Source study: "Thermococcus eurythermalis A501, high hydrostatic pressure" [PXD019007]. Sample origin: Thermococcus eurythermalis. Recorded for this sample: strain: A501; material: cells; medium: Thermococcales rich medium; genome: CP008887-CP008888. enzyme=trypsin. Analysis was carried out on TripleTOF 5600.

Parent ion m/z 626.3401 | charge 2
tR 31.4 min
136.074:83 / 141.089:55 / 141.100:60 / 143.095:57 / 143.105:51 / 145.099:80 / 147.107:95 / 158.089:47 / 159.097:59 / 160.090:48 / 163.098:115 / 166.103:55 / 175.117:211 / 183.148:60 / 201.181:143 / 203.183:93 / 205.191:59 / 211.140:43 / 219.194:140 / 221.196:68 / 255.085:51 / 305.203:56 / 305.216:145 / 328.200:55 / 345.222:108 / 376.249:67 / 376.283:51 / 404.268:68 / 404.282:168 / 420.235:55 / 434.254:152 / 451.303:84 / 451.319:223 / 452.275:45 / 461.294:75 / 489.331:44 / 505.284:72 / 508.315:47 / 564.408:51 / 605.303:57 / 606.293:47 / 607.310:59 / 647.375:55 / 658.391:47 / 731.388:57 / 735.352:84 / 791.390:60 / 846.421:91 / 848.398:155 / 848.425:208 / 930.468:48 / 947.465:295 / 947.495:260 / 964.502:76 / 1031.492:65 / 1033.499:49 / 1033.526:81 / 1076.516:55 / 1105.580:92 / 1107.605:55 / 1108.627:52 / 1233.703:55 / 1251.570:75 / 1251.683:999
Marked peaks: {"175.117": "y1+ +R", "345.222": "y3+ +GL", "605.303": "y5+ +ME", "791.390": "y6+ +W", "848.398": "y7+ +G", "404.282": "b1+ +[iTRAQ8plex]-V", "461.294": "b2+ +G", "647.375": "b3+ +W", "964.502": "b6+ +MEG", "158.089": "y1-NH3+", "328.200": "y3-NH3+", "376.283": "a1+"}
Peptide matches:
1. [iTRAQ8plex]-VGWMEGLR (high, 99%)
PTMs: an iTRAQ 8-plex tag on the N-terminus
Formula: C49[13C]7H90N15[15N]O14S
Calculated mass: 1250.6748 Da
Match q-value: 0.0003
From protein: GNAT family acetyltraansferase (TEU_11460, A0A097QWM5)
Residues: 65-72